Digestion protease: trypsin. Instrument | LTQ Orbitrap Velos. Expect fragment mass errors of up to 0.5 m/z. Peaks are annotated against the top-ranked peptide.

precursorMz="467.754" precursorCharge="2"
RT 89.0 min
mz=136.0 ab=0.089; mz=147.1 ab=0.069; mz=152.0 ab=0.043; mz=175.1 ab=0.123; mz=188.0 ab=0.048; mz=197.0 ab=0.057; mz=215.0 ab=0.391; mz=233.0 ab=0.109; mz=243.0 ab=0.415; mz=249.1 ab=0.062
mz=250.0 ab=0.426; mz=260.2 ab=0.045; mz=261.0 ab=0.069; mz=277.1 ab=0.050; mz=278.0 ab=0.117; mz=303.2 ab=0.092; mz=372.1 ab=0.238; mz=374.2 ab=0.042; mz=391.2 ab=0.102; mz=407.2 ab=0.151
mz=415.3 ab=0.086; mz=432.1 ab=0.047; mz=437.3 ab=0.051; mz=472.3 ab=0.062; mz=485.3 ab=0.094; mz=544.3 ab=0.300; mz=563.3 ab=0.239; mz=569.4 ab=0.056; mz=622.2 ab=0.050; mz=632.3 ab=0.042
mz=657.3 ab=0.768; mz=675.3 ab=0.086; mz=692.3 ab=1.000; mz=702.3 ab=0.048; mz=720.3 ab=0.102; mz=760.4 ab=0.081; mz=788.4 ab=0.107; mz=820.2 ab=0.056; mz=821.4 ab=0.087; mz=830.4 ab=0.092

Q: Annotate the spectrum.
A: 175.1: y1 +R; 303.2: y2 +Q; 563.3: y4 +LF; 692.3: y5 +E; 821.4: y6 +E; 243.0: b2 +LE; 372.1: b3 +E; 485.3: b4 +L; 632.3: b5 +F; 760.4: b6 +Q; 432.1: y3-18; 675.3: y5-17; 215.0: a2

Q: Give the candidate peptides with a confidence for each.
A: LEELFQR (almost certain, 99%)

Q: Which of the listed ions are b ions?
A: b2, b3, b4, b5 and b6.

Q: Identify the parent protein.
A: Polyadenylate-binding protein (CGC20_14665, A0A504XKP2), residues 304 to 310 (shared; other genes: 1).